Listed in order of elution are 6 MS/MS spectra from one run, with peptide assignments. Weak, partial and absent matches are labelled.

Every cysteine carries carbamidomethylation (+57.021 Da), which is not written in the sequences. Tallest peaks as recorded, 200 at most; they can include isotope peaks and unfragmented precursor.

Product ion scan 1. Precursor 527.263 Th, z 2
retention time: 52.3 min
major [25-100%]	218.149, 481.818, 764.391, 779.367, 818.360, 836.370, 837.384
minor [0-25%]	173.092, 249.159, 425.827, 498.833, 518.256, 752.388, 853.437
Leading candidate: EATGLGLGDAK with a sodium ion in place of a proton (+21.982 Da) (unlocalised) (tentative, 40%)
Peaks accounted for: 173.09 = a2; 218.15 = y2; 518.26 = precursor-18^2; 752.39 = y8; 818.36 = b9-18; 836.37 = b9; 853.44 = y9

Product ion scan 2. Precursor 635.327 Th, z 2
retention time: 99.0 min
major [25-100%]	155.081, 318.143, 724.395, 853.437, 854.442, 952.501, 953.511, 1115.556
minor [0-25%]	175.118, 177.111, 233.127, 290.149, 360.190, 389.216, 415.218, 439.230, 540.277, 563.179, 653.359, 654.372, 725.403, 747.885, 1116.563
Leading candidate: GPYVEALTYTR (confident, 99%)
Peaks accounted for: 155.08 = b2; 175.12 = y1; 290.15 = a3; 318.14 = b3; 360.19 = internal PYV; 415.22 = internal EALT; 439.23 = y3; 540.28 = y4; 653.36 = y5; 724.40 = y6; 725.40 = y6 iso1; 853.44 = y7; 854.44 = y7 iso1; 952.50 = y8; 953.51 = y8 iso1

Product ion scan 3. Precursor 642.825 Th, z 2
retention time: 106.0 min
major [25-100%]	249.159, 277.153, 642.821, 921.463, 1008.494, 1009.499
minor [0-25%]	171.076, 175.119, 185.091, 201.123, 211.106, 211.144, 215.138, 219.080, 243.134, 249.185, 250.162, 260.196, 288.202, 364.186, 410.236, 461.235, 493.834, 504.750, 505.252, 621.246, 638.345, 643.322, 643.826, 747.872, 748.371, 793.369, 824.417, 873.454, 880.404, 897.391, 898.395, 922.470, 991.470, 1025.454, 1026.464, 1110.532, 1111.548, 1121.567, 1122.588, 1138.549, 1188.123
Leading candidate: YLSPGELDQIK and a sodium ion in place of a proton (+21.982 Da), position not fixed by the fragments (fairly confident, 90%)
Peaks accounted for: 185.09 = internal SP; 201.12 = internal LS; 215.14 = internal EL-28; 243.13 = internal EL; 249.16 = a2; 250.16 = a2 iso1; 260.20 = y2; 277.15 = b2; 364.19 = b3; 461.24 = b4; 504.75 = y9^2; 505.25 = y9^2 iso1; 638.35 = y5; 642.82 = precursor^2; 643.32 = precursor^2 iso1; 643.83 = precursor^2 iso2; 824.42 = y7; 897.39 = b8; 898.40 = b8 iso1; 921.46 = y8; 922.47 = y8 iso1; 991.47 = y9-17; 1008.49 = y9; 1009.50 = y9 iso1; 1025.45 = b9; 1026.46 = b9 iso1; 1121.57 = y10

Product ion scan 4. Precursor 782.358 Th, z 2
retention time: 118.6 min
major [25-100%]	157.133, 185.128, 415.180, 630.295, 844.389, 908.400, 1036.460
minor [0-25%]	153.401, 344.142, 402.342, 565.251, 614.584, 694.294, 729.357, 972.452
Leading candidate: AIDDLQDVEWM(ox)GR (fairly confident, 90%); alternatively AIDDLQDVEW(ox)MGR (doubtful, 10%)
The fragments leave the site open.
Peaks accounted for under the best match: 157.13 = a2; 185.13 = b2; 344.14 = internal IDD; 415.18 = b4; 565.25 = y4; 630.30 = y5-64; 694.29 = y5; 844.39 = y7-64; 908.40 = y7; 972.45 = y8-64; 1036.46 = y8

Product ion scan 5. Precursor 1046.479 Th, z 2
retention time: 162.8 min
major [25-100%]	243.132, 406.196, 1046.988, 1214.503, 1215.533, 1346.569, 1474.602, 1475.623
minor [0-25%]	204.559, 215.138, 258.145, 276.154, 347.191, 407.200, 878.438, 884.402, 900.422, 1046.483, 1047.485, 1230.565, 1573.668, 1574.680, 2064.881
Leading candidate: IEYIVEDGASDWPTFAEK + a sodium ion in place of a proton (+21.982 Da) (site open) (tentative, 40%)
Peaks accounted for: 215.14 = a2; 243.13 = b2; 258.15 = y2-18; 276.15 = y2; 347.19 = y3; 406.20 = b3; 407.20 = b3 iso1; 878.44 = y7; 884.40 = b7; 1046.48 = precursor^2; 1214.50 = b11; 1474.60 = y13; 1573.67 = y14; 1574.68 = y14 iso1

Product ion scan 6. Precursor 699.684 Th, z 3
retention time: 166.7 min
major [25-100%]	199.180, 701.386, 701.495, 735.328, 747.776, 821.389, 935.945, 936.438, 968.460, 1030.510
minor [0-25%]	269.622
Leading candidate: LIDQDQVPVVFGGWTSASR + a sodium ion in place of a proton (+21.982 Da) (site open) (tentative, 40%)
Peaks accounted for: 199.18 = a2; 735.33 = b6; 821.39 = y8; 935.95 = y17^2; 968.46 = y9; 1030.51 = b9

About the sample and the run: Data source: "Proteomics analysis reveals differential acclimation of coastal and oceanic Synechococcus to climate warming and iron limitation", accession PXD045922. Conditions of this sample: organism: Synechococcus sp; material: cells; medium: Aquil synthetic seawater. Enzyme used for proteolysis: trypsin. Acquisition instrument: Q Exactive.